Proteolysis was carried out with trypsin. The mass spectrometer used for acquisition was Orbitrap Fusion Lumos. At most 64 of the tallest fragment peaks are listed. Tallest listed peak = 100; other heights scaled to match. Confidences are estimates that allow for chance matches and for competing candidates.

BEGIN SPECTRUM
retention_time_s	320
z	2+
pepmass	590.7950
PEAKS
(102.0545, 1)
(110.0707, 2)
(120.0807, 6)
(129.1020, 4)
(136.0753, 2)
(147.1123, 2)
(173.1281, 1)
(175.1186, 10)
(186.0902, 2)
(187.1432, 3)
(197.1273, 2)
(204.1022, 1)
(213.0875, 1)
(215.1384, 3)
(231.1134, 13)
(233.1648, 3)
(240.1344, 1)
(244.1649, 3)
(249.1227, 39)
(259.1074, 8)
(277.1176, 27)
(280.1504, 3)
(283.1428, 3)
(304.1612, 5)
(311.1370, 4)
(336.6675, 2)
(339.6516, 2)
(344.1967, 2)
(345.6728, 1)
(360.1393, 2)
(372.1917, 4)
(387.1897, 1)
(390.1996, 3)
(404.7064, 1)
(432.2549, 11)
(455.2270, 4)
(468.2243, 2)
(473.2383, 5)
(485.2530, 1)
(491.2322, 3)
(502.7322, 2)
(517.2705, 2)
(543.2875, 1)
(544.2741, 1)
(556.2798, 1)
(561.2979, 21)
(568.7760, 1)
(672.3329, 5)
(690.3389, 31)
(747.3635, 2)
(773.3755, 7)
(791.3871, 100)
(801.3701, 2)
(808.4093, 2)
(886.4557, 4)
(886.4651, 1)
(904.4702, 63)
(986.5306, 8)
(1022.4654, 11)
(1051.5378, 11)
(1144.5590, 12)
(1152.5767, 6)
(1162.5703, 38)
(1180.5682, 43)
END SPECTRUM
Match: EFLTEEKER, 99%
Mods: none
Calculated monoisotopic mass: 1179.5772 Da
Precursor mass error: -1.5 ppm
Intensity explained: 67%
Cleavages seen: 8 of 8
Observed mass: 1179.575 Da
Stretches of unproven order: none
Ion assignments: 102.0545 -> a1 | 120.0807 -> F immonium | 175.1186 -> y1 | 187.1432 -> int(LT-CO) | 197.1273 -> int(LT-H2O) | 215.1384 -> int(LT) | 249.1227 -> a2 | 259.1074 -> b2-H2O | 277.1176 -> b2 | 304.1612 -> y2 | 336.6675 -> y5-H2O++ | 345.6728 -> y5++ | 360.1393 -> int(TEE) | 372.1917 -> b3-H2O | 387.1897 -> y6-H2O++ | 390.1996 -> b3 | 432.2549 -> y3 | 473.2383 -> b4-H2O | 517.2705 -> y8-H2O++ | 543.2875 -> y4-H2O | 544.2741 -> y4-NH3 | 561.2979 -> y4 | 672.3329 -> y5-H2O | 690.3389 -> y5 | 773.3755 -> y6-H2O | 791.3871 -> y6 | 886.4651 -> y7-H2O | 904.4702 -> y7 | 1051.5378 -> y8